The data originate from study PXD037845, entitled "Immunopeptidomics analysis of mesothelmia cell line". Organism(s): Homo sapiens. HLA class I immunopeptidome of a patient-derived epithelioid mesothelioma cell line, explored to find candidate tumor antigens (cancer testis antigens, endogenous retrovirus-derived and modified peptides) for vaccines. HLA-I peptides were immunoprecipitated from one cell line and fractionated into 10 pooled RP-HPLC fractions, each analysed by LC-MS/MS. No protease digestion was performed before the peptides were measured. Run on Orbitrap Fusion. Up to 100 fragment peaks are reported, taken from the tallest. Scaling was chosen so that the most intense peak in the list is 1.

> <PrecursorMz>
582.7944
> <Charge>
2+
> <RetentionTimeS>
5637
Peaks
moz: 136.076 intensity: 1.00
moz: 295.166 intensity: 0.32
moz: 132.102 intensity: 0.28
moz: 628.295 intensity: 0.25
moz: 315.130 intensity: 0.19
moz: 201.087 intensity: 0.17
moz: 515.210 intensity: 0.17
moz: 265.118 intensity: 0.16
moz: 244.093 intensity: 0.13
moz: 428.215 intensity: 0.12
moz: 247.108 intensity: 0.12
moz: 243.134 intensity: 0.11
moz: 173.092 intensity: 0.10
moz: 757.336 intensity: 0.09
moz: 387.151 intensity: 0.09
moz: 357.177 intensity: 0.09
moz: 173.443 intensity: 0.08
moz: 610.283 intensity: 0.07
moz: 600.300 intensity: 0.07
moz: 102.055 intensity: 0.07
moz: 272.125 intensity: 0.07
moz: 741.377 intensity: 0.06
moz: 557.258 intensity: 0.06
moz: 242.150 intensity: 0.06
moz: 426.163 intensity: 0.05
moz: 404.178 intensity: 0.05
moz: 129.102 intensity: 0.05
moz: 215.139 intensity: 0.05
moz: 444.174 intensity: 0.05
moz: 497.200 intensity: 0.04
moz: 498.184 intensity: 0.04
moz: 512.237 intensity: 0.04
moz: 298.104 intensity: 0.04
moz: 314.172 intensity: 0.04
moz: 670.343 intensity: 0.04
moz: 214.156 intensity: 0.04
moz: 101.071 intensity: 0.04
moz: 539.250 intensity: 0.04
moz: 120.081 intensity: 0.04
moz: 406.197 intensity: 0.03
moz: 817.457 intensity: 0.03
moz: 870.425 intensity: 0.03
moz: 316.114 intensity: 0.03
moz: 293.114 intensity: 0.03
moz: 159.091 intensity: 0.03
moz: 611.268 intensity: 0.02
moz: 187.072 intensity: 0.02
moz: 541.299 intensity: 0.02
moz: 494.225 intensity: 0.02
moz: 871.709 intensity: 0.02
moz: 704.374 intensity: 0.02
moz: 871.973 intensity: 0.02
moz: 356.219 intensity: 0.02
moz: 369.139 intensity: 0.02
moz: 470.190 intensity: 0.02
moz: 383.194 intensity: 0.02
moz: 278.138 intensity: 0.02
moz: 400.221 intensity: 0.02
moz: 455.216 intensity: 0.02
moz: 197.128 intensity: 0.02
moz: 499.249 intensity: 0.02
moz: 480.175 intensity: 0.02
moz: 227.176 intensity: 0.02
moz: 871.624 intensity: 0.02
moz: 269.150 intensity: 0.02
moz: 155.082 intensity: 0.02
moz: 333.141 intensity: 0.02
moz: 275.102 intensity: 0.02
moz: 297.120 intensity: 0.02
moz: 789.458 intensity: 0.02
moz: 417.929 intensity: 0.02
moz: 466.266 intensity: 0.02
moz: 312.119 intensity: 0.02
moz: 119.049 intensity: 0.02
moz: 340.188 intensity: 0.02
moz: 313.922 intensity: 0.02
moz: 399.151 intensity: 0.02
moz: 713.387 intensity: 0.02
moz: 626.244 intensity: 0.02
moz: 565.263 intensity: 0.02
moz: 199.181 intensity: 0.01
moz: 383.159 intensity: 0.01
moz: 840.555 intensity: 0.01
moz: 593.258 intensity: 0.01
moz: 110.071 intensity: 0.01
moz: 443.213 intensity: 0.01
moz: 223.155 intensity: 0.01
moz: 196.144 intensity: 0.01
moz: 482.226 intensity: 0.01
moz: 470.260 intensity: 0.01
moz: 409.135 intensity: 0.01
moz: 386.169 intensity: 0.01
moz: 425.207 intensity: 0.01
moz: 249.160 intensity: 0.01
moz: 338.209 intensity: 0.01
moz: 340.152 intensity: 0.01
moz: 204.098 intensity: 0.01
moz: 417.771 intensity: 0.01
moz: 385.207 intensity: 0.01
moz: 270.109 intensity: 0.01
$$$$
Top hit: AEADQIIEYL
Estimated probability: 0.99
Elemental formula: C52H81N11O19 | Calculated mass: 1163.5710 Da | Precursor error: +2.8 ppm | Intensity explained: 74% | Cleavages seen: 8 of 9 | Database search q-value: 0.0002 | From protein: Aminoacyl tRNA synthase complex-interacting multifunctional protein 1 (AIMP1, Q12904) | Position in protein: 16-25 | Protein's organism: Homo sapiens | Neutral mass: 1163.574 Da
What each peak is: immonium Q = 101.07; immonium E = 102.06; y1 = 132.10; immonium Y = 136.08; a2 = 173.09; AD internal = 187.07; II-CO internal = 199.18; b2 = 201.09; QI-CO internal = 214.16; IE-CO internal = 215.14; II internal = 227.18; QI internal = 242.15; IE internal = 243.13; DQ internal = 244.09; EY-CO internal = 265.12; b3 = 272.13; EY-H2O internal = 275.10; EY internal = 293.11; y2 = 295.17; EAD-H2O internal = 298.10; ADQ internal = 315.13; EAD internal = 316.11; IIE-H2O internal = 338.21; IIE internal = 356.22; DQI internal = 357.18; b4-H2O = 369.14; b4 = 387.15; y3-H2O = 406.20; ADQI internal = 428.22; EADQ internal = 444.17; DQII internal = 470.26; b5-H2O = 497.20; b5-NH3 = 498.18; b5 = 515.21; a6 = 600.30; b6-H2O = 610.28; b6-NH3 = 611.27; b6 = 628.30; a7 = 713.39; b7 = 741.38; b8 = 870.43